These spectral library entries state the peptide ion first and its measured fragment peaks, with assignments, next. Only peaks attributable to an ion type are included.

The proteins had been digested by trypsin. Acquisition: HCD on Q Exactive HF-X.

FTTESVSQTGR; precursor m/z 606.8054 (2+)
(120.082 : 79) immonium F
(175.122 : 28) y1
(185.094 : 12) int TT-H2O
(203.105 : 19) int TT
(216.101 : 30) int SQ
(221.131 : 56) a2
(231.116 : 21) b2-H2O
(249.127 : 39) b2
(332.165 : 27) b3-H2O
(333.192 : 11) y3
(461.252 : 16) y4
(473.737 : 28) y9-H2O++
(548.286 : 81) y5
(647.356 : 33) y6
(734.388 : 99) y7
(845.422 : 9) y8-H2O
(863.432 : 47) y8
(946.467 : 10) y9-H2O
(964.481 : 100) y9
Estimated probability: 99%

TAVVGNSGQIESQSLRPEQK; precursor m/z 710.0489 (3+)
(101.073 : 6) immonium Q
(145.099 : 38) a2
(147.115 : 14) y1
(173.094 : 88) b2
(272.164 : 66) b3
(275.175 : 5) y2
(371.234 : 6) b4
(501.272 : 17) y4
(657.377 : 8) y5
(750.403 : 16) y13++
(793.920 : 18) y14++
(850.942 : 15) y15++
(857.492 : 8) y7
(870.941 : 15) y16-NH3++
(879.453 : 100) y16++
(920.477 : 10) y17-NH3++
(928.989 : 69) y17++
(978.526 : 20) y18++
(1072.590 : 10) y9
(1201.633 : 12) y10
(1314.714 : 6) y11
Estimated probability: 99%

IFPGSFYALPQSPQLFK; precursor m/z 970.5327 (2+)
(120.082 : 9) immonium F
(147.115 : 5) y1
(155.083 : 6) int PG
(224.106 : 5) int PGS-H2O
(226.121 : 3) int PQ
(233.168 : 17) a2
(242.116 : 14) int PGS
(261.163 : 8) b2
(294.185 : 8) y2
(382.180 : 3) int FYA
(389.186 : 13) int FPGS
(538.270 : 4) int PQSPQ
(552.251 : 11) int PGSFY
(623.287 : 17) int PGSFYA
(632.385 : 17) y5
(651.356 : 5) int PQSPQL
(719.420 : 9) y6
(831.946 : 3) y15-NH3++
(840.454 : 19) y15++
(840.954 : 22) y15++ isotope
(883.446 : 5) b8
(927.511 : 3) y8-NH3
(944.531 : 100) y8
(996.529 : 3) b9
(1057.617 : 20) y9
(1128.655 : 19) y10
(1291.720 : 13) y11
(1438.795 : 3) y12
(1679.908 : 4) y15
(1680.902 : 5) y15 isotope
Estimated probability: 99%